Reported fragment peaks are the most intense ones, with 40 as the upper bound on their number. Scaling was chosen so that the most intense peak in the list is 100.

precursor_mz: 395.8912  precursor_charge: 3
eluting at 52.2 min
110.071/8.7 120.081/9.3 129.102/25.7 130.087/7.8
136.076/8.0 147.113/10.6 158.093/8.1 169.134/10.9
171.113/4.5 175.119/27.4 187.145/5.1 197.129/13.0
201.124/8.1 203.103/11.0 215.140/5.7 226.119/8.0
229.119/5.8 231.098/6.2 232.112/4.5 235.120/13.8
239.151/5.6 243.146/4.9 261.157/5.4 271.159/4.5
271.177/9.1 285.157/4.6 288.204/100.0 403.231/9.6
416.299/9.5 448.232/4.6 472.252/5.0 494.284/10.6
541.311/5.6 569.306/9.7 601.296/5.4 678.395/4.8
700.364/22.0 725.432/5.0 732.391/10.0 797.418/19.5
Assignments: y(2) (288.204), y(1) (175.119), internal-PV (197.129), internal-PV-CO (169.134), y(8)²⁺ (494.284), y(6) (732.391), internal-PVRSE (569.306), y(3) (403.231), y(2)-NH3 (271.177), y(1)-NH3 (158.093), internal-ID-CO (201.124), internal-ID (229.119), b(5) (541.311), internal-VRSE (472.252), b(5)²⁺ (271.159), a(2) (171.113)
Potential peptides:
- TPVRSEIDLR, 0.99
Mods: none
Molecular formula: C50H88N16O17
Theoretical neutral mass: 1184.6513 Da
Protein match: Endonuclease MutS2 (mutS2, Q8RIK8)
Protein positions: 697-706
Taxon: Fusobacterium nucleatum
Measured neutral mass: 1184.652 Da

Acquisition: This one is from Fusobacterium nucleatum subsp. nucleatum ATCC 23726. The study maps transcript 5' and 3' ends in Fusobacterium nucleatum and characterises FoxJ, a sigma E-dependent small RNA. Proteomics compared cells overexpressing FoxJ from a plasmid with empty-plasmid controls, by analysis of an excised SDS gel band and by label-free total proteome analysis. Sample conditions: strain: ATCC 23726; material: cells; genome: NZ_CP028109.1. For digestion, trypsin was used. Recorded with HCD fragmentation (instrument: Orbitrap Fusion).